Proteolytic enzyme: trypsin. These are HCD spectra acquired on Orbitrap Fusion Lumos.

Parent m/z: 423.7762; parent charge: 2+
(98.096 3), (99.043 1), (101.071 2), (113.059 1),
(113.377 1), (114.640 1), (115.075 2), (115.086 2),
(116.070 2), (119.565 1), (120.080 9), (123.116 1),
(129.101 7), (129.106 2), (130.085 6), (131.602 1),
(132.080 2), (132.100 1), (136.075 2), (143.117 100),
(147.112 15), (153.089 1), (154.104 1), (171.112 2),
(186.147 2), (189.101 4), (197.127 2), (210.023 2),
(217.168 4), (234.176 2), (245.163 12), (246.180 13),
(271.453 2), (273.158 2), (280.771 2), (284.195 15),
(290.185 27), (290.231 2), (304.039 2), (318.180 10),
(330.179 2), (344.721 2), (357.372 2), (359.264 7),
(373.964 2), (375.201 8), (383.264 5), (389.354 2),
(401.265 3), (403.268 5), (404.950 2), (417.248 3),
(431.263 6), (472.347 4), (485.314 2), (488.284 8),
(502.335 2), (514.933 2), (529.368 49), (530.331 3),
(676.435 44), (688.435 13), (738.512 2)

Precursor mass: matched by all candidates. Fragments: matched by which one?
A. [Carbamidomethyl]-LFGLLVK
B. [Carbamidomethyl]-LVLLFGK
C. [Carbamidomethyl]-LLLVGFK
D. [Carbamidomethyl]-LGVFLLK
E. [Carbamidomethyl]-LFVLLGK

A fits best. In terms of matched b and y ions, the counts are 10 for A, 4 for B, 4 for C, 3 for D and 7 for E.

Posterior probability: 85%
Assigned peaks: 147.112: y1 +K | 246.180: y2 +V | 359.264: y3 +L | 472.347: y4 +L | 529.368: y5 +G | 676.435: y6 +F | 171.112: b1 +[Carbamidomethyl]-L | 318.180: b2 +F | 375.201: b3 +G | 488.284: b4 +L | 129.101: y1-H2O | 130.085: y1-NH3 | 143.117: a1 | 290.185: a2 | 284.195: GLL internal | 383.264: GLLV internal | 431.263: FGLL internal | 120.080: imm F